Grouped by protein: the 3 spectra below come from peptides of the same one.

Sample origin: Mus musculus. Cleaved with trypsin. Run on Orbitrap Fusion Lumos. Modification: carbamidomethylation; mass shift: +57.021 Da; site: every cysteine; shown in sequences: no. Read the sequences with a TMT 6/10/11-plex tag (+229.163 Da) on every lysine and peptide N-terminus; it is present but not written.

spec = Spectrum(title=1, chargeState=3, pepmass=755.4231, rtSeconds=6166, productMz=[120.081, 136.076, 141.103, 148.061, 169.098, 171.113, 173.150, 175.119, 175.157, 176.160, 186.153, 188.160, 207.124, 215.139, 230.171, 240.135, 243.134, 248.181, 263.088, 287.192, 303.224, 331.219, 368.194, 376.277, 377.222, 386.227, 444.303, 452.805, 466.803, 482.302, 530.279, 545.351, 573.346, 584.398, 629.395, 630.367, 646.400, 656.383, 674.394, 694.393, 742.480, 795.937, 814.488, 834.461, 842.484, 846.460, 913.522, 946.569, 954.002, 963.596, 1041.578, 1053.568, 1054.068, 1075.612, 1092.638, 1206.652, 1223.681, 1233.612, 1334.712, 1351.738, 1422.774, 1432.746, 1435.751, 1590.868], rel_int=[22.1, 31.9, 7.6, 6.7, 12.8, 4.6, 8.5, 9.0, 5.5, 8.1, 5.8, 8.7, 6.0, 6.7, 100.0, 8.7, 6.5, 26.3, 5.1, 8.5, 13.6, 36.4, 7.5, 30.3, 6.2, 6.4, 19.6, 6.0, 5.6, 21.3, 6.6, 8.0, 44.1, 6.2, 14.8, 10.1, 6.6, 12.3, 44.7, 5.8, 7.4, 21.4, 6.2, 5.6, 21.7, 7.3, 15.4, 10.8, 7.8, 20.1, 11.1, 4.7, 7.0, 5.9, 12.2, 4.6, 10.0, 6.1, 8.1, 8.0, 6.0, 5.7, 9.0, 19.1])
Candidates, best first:
1. TLETPAAQMEGFLNRK (confident)
Labelled peaks: 376.277 y1, 963.596 y6, 482.302 y6++, 1092.638 y7, 1223.681 y8, 1351.738 y9, 1422.774 y10, 1590.868 y12, 795.937 y12++, 846.460 y13++, 331.219 b1, 444.303 b2, 573.346 b3, 674.394 b4, 842.484 b6, 913.522 b7, 1041.578 b8, 629.395 y3-NH3, 742.480 y4-NH3, 946.569 y6-NH3, 1075.612 y7-NH3, 1206.652 y8-NH3, 1334.712 y9-NH3, 656.383 b4-H2O, 303.224 a1, 545.351 a3, 646.400 a4, 814.488 a6, 141.103 internal-PA-CO, 169.098 internal-PA, 215.139 internal-LE-CO, 240.135 internal-PAA, 243.134 internal-LE, 368.194 internal-PAAQ, 120.081 F immonium, 230.171 whole tag

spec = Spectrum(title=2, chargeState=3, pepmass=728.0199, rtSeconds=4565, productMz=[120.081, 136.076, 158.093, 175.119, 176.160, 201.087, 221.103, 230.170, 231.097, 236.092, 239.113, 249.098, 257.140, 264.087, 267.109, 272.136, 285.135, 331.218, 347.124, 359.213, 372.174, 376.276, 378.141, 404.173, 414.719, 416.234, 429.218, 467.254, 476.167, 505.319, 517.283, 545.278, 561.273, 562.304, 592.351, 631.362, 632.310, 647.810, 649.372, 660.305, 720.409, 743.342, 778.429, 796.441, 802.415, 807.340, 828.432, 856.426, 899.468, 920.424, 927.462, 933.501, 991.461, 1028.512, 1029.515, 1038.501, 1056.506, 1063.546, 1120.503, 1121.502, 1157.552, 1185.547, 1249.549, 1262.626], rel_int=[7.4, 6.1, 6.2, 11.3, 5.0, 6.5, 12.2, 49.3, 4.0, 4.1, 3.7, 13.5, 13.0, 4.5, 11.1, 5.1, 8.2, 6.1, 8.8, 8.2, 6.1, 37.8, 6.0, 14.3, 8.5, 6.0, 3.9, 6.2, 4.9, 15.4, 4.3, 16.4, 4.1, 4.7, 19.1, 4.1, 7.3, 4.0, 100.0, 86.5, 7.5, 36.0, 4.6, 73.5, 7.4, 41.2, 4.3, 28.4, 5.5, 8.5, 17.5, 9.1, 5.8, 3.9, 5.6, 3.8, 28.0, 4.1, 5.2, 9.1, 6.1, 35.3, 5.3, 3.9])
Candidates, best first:
1. EGEDM[Oxidation]IAEEHFGSEK (confident)
Labelled peaks: 376.276 y1, 505.319 y2, 592.351 y3, 649.372 y4, 796.441 y5, 933.501 y6, 467.254 y6++, 1262.626 y9, 359.213 b1, 416.234 b2, 545.278 b3, 660.305 b4, 807.340 b5, 920.424 b6, 991.461 b7, 1120.503 b8, 1249.549 b9, 631.362 y4-H2O, 778.429 y5-H2O, 743.342 b5-CH4SO, 856.426 b6-CH4SO, 927.462 b7-CH4SO, 1056.506 b8-CH4SO, 1185.547 b9-CH4SO, 331.218 a1, 517.283 a3, 632.310 a4, 201.087 internal-AE, 239.113 internal-EH-CO, 249.098 internal-EH-H2O, 257.140 internal-HF-CO, 267.109 internal-EH, 285.135 internal-HF, 120.081 F immonium, 230.170 whole tag

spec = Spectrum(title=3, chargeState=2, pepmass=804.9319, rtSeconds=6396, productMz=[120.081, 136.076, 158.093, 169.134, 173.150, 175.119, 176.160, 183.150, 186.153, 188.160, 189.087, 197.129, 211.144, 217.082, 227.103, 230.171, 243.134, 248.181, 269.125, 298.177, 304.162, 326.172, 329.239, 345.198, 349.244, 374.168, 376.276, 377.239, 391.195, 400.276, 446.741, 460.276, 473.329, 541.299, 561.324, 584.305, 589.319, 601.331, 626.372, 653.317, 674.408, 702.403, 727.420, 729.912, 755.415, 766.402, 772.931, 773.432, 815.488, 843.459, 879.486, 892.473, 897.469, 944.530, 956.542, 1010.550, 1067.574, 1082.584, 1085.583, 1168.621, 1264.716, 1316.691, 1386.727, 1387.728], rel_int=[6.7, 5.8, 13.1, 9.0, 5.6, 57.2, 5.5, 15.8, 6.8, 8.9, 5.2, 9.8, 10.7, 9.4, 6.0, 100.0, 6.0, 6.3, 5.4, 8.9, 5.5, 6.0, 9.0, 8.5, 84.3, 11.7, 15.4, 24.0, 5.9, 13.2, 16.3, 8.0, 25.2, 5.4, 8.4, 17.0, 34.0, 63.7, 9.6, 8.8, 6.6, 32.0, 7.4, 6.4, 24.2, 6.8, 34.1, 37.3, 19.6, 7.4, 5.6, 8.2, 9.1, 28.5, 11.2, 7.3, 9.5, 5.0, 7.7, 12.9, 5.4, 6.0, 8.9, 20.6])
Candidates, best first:
1. FM[Oxidation]ELLEPLSER (confident)
Labelled peaks: 175.119 y1, 304.162 y2, 391.195 y3, 601.331 y5, 843.459 y7, 956.542 y8, 1085.583 y9, 377.239 b1, 653.317 b3, 766.402 b4, 879.486 b5, 158.093 y1-NH3, 374.168 y3-NH3, 584.305 y5-NH3, 1067.574 y9-H2O, 1168.621 y10-CH4SO, 460.276 b2-CH4SO, 589.319 b3-CH4SO, 702.403 b4-CH4SO, 815.488 b5-CH4SO, 944.530 b6-CH4SO, 349.244 a1, 772.931 precursor-CH4SO++, 298.177 internal-PLS, 120.081 F immonium, 230.171 whole tag, 773.432 precursor-CH4SO++ 13C

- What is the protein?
  Spectrin beta chain, non-erythrocytic 1 (Sptbn1, Q62261).